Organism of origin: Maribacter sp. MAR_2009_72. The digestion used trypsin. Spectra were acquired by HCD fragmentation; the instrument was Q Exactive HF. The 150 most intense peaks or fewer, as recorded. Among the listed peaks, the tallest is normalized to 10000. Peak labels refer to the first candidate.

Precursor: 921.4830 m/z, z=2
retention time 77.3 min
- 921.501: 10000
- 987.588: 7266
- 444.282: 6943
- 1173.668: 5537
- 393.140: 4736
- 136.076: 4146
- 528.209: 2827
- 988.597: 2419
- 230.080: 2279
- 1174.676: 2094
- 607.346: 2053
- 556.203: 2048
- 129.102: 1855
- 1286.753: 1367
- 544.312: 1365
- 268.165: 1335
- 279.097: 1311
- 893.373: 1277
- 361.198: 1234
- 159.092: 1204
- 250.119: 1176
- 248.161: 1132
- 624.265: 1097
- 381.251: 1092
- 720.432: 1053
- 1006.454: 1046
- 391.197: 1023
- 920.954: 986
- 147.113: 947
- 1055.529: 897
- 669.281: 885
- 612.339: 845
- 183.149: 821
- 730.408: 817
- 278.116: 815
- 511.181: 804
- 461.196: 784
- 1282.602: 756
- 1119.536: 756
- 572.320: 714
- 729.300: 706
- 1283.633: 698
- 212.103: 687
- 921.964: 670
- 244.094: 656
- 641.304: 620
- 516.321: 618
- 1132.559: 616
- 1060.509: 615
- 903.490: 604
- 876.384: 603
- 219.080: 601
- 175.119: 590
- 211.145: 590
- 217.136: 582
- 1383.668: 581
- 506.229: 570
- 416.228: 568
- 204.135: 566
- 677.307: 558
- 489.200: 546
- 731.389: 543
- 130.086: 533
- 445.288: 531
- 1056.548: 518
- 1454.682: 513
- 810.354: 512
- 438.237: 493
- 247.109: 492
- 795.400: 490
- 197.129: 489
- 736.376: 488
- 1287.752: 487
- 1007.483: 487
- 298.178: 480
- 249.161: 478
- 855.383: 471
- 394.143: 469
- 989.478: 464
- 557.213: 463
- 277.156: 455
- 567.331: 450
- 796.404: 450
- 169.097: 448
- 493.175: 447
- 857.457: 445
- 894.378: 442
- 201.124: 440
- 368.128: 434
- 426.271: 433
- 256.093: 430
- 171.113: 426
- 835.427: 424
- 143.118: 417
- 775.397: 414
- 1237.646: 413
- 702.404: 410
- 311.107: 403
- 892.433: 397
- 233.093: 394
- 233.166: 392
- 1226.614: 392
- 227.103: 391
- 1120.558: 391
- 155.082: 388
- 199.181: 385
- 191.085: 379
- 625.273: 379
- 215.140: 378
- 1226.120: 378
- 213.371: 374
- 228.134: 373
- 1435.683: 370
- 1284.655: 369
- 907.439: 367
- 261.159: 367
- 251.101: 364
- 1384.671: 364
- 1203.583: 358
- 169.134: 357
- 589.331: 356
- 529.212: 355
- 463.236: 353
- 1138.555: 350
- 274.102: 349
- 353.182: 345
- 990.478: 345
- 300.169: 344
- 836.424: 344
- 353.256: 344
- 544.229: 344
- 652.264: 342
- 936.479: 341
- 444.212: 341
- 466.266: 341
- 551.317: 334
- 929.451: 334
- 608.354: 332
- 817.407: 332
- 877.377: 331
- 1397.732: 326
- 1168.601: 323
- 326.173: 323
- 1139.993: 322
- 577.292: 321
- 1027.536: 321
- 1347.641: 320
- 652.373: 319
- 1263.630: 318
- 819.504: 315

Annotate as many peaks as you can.
129.102 [y_1-H2O]; 130.086 [y_1-NH3]; 136.076 [imm Y]; 143.118 [internal AV-CO]; 147.113 [y_1]; 159.092 [imm W]; 169.097 [internal PA]; 169.134 [internal PV-CO]; 171.113 [internal AV]; 197.129 [internal PV]; 201.124 [internal VT]; 248.161 [y_2]; 249.161 [internal YI-CO]; 250.119 [internal NY-CO]; 251.101 [a_2]; 268.165 [internal PAV]; 277.156 [internal YI]; 278.116 [internal NY]; 279.097 [b_2]; 298.178 [internal PVT]; 300.169 [internal IW]; 381.251 [internal PAVL]; 391.197 [internal NYI]; 393.140 [b_3]; 394.143 [b_3 isotope]; 426.271 [y_4-H2O]; 444.282 [y_4]; 445.288 [y_4 isotope]; 463.236 [internal YIW]; 506.229 [internal DNYI]; 528.209 [a_4]; 529.212 [a_4 isotope]; 544.312 [internal PAVLY]; 556.203 [b_4]; 589.331 [y_5-H2O]; 607.346 [y_5]; 608.354 [y_5 isotope]; 652.264 [b_5-NH3]; 720.432 [y_6]; 819.504 [y_7]; 987.588 [y_9]; 988.597 [y_9 isotope]; 1173.668 [y_10]; 1174.676 [y_10 isotope]; 1286.753 [y_11]; 1287.752 [y_11 isotope]

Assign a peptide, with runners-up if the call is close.
YDNYIWPAVLYPVTK
Reliability: fairly confident

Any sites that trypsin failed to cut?
Zero.

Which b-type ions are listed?
b2, b3 and b4.

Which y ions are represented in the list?
y1, y2, y4, y5, y6, y7, y9, y10 and y11.